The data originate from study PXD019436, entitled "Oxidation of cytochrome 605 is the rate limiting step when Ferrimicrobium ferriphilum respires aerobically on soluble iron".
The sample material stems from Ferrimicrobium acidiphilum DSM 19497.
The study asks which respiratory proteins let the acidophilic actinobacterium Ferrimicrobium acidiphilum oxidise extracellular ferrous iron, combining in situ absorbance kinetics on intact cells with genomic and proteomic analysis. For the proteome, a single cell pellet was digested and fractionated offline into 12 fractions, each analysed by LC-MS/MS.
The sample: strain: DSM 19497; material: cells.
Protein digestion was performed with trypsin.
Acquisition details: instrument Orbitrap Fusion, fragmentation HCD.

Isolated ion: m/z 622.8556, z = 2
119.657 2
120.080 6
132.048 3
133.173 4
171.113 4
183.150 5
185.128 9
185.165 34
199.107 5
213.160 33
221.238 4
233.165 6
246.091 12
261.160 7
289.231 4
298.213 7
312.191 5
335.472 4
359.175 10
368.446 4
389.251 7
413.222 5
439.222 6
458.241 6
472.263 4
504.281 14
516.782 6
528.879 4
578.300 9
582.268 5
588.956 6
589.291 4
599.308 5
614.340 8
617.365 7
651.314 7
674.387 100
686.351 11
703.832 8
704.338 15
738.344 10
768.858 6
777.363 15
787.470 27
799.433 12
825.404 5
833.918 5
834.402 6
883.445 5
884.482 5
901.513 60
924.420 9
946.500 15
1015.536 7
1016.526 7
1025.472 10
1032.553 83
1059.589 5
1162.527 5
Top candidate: VLMNLGIDLTR
P(correct): 0.99
Chemical formula: C54H97N15O16S
Share of listed intensity explained: 61%
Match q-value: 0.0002
Source protein: ATP-dependent Clp protease ATP-binding subunit ClpC1 (clpC1, A0A0D8FUM5)
Measured neutral mass: 1243.697 Da
Stretches of unproven order: V1-L2, L9-R11
Ions assigned:
119.657 2 ?
120.080 6 ?
132.048 3 ?
133.173 4 ?
171.113 4 internal LG
183.150 5 ?
185.128 9 ?
185.165 34 a2+
199.107 5 ?
213.160 33 b2+
221.238 4 ?
233.165 6 ?
246.091 12 internal MN
261.160 7 ?
289.231 4 ?
298.213 7 ?
312.191 5 ?
335.472 4 ?
359.175 10 internal LMN
368.446 4 ?
389.251 7 y3+
413.222 5 ?
439.222 6 ?
458.241 6 b4+
472.263 4 internal LMNL
504.281 14 y4+
516.782 6 y9++
528.879 4 ?
578.300 9 ?
582.268 5 ?
588.956 6 ?
589.291 4 ?
599.308 5 ?
614.340 8 parent-NH3++
617.365 7 y5+
651.314 7 ?
674.387 100 y6+
686.351 11 ?
703.832 8 ?
704.338 15 ?
738.344 10 ?
768.858 6 ?
777.363 15 ?
787.470 27 y7+
799.433 12 ?
825.404 5 ?
833.918 5 ?
834.402 6 ?
883.445 5 ?
884.482 5 y8-NH3+
901.513 60 y8+
924.420 9 ?
946.500 15 ?
1015.536 7 y9-NH3+
1016.526 7 ?
1025.472 10 ?
1032.553 83 y9+
1059.589 5 ?
1162.527 5 ?
Looks chimeric with: TPIFPFHTWSPDTYR (3+, m/z 622.31): 199.107 -> b2+, 312.191 -> b3+, 651.314 -> y5+, 738.344 -> y6+, 924.420 -> y7+, 1025.472 -> y8+, 1162.527 -> y9+